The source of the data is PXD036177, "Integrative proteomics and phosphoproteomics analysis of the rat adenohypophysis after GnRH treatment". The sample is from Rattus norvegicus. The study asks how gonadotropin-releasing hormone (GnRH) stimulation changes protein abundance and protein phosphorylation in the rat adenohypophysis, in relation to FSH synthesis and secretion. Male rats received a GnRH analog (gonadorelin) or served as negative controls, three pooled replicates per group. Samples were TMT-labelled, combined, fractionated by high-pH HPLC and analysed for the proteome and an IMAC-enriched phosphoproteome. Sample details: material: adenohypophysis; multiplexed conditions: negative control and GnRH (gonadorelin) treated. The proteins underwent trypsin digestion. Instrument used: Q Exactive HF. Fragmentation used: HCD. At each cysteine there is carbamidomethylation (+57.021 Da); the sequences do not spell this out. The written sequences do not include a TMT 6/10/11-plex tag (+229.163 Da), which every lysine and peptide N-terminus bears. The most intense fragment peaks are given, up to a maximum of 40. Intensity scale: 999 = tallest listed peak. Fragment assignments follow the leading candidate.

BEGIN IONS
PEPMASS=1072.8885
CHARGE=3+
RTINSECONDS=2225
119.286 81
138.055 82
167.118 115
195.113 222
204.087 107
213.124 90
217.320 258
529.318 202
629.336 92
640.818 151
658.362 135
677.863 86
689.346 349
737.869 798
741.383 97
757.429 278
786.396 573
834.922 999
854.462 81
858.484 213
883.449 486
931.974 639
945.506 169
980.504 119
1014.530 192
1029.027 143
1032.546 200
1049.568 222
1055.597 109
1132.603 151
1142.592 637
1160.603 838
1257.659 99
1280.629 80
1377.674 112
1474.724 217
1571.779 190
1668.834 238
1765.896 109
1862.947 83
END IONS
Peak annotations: 167.118 (internal-PP-CO), 195.113 (internal-PP), 529.318 (b3), 640.818 (y12++), 658.362 (b4), 689.346 (y13++), 737.869 (y14++), 757.429 (b5), 786.396 (y15++), 834.922 (y16++), 858.484 (b6), 883.449 (y17++), 931.974 (y18++), 945.506 (b7), 980.504 (y19++), 1014.530 (b8-H2O), 1029.027 (y20++), 1032.546 (b8), 1132.603 (a9), 1142.592 (b9-H2O), 1160.603 (b9), 1257.659 (b10), 1280.629 (y12), 1377.674 (y13), 1474.724 (y14), 1571.779 (y15), 1668.834 (y16), 1765.896 (y17), 1862.947 (y18)
Possible peptides:
- ALDEVTSSQPPPPPPPPPPAQEAQESAPR (prob. 99%)
Modifications: only the fixed ones | Formula: C139[13C]4H223N36[15N]O47 | Monoisotopic mass: 3215.6302 Da | Bonds covered: 15 of 28 | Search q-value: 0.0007 | Protein's organism: Rattus norvegicus | Observed mass: 3215.644 Da | Residues whose order the peaks leave open: A1-D3, P18-R29